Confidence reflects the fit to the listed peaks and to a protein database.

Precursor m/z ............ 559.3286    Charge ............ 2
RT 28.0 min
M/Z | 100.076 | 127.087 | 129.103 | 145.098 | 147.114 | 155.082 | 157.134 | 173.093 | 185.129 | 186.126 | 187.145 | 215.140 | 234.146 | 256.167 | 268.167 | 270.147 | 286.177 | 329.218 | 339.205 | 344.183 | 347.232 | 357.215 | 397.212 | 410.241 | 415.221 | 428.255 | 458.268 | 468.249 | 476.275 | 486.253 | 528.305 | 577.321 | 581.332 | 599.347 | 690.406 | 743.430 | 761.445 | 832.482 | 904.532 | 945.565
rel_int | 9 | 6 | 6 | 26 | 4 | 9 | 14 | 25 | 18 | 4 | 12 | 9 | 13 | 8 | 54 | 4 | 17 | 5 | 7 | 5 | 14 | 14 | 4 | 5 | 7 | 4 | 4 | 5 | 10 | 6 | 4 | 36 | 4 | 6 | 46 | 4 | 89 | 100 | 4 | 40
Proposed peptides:
  ATLAALTELSK (99%)
Modified residues: none; Precursor mass error: +3.2 ppm; Share of listed intensity explained: 92%; Cleavages seen: 9 of 10; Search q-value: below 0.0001; Protein: Indolepyruvate oxidoreductase subunit IorA (iorA, A0A4P6HRN3); Protein positions: 518-528; Measured neutral mass: 1116.643 Da; Stretches of unproven order: A1-T2
What each peak is: 147.114 -> y1, 234.146 -> y2, 347.232 -> y3, 476.275 -> y4, 577.321 -> y5, 690.406 -> y6, 761.445 -> y7, 832.482 -> y8, 945.565 -> y9, 173.093 -> b2, 286.177 -> b3, 357.215 -> b4, 428.255 -> b5, 129.103 -> y1-H2O, 329.218 -> y3-H2O, 458.268 -> y4-H2O, 743.430 -> y7-H2O, 155.082 -> b2-H2O, 268.167 -> b3-H2O, 339.205 -> b4-H2O, 410.241 -> b5-H2O, 145.098 -> a2, 157.134 -> internal LA-CO, 185.129 -> internal LA, 187.145 -> internal TL-CO, 215.140 -> internal TL, 256.167 -> internal LAA, 344.183 -> internal LTE, 415.221 -> internal ALTE

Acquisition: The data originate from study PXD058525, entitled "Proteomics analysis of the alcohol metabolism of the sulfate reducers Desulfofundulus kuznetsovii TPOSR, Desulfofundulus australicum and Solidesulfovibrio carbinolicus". Recorded for this sample: material: cells; genotype: wild type; treatment: electron donor: ethanol; dose: 20 mM; medium: sulfate basal medium with cobalt and vitamin B12; time: mid-exponential phase. The proteins were cleaved with trypsin. The spectra come from Orbitrap Exploris 480, and fragmentation was by HCD.